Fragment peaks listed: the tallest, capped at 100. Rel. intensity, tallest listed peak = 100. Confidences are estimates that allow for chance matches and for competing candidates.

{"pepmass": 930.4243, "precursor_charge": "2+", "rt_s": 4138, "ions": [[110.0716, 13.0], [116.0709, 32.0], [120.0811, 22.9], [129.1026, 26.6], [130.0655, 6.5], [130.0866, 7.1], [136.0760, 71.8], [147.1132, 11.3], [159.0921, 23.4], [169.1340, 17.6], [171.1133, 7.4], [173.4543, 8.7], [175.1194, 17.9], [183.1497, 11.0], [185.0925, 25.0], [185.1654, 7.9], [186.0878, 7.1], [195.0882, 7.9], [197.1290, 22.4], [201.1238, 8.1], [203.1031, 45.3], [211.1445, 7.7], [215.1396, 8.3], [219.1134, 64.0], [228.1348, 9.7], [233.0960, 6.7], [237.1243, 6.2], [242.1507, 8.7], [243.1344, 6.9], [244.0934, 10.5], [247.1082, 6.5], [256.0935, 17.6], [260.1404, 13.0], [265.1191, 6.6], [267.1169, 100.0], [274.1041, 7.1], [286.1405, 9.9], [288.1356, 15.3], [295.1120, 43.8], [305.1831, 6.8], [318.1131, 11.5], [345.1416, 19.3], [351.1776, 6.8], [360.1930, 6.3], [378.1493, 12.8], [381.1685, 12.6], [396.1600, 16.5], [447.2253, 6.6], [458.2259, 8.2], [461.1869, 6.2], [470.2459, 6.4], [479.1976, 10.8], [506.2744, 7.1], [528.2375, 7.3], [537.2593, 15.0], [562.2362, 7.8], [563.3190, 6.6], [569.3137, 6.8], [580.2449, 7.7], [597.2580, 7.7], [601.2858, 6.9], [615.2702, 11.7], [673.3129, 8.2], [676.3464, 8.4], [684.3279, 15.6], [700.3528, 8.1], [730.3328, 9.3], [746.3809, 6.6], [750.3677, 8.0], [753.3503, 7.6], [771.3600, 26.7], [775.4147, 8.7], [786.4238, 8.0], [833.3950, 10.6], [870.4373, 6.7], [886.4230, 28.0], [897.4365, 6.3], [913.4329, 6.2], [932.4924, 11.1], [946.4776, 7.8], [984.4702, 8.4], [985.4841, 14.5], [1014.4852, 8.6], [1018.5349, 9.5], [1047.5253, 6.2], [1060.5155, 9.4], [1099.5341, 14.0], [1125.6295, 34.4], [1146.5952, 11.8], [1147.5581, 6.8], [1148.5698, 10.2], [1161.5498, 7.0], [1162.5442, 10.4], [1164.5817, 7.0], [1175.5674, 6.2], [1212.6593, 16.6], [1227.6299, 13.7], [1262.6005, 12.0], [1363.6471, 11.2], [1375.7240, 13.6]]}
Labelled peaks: [(116.07, "y1"), (203.10, "y2"), (673.31, "y5"), (730.33, "y6"), (886.42, "y8"), (985.48, "y9"), (1099.53, "y10"), (1262.60, "y11"), (1363.65, "y12"), (295.11, "b2"), (396.16, "b3"), (185.09, "y2-H2O"), (378.15, "b3-H2O"), (479.20, "b4-H2O"), (580.24, "b5-H2O"), (267.12, "a2"), (351.18, "internal GVGH"), (381.17, "internal GHW"), (528.24, "internal GHWF"), (110.07, "imm(H)"), (120.08, "imm(F)"), (136.08, "imm(Y)"), (159.09, "imm(W)")]
First choice: YMTTTYNVGVGHWFSP
Est. probability: 0.99
PTMs: none; Theoretical neutral mass: 1858.8349 Da; Precursor mass error: -0.4 ppm; Bonds covered: 11 of 15; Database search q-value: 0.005; Measured neutral mass: 1858.834 Da; Peptide ends: one end was not made by the enzyme; Residues whose order the peaks leave open: Y1-M2, G9-V10, H12-F14

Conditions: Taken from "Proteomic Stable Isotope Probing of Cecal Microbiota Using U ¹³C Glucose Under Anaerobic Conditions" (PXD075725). Conditions of this sample: organism: mouse cecal microbiota; treatment: 100% U-13C glucose labelling; medium: deoxygenated M9 medium with 0.3 g/L sodium thioglycolate; setting: anaerobic incubation. The peptides result from digestion with trypsin. The instrument in this experiment was Orbitrap Fusion Lumos; ions were fragmented by HCD.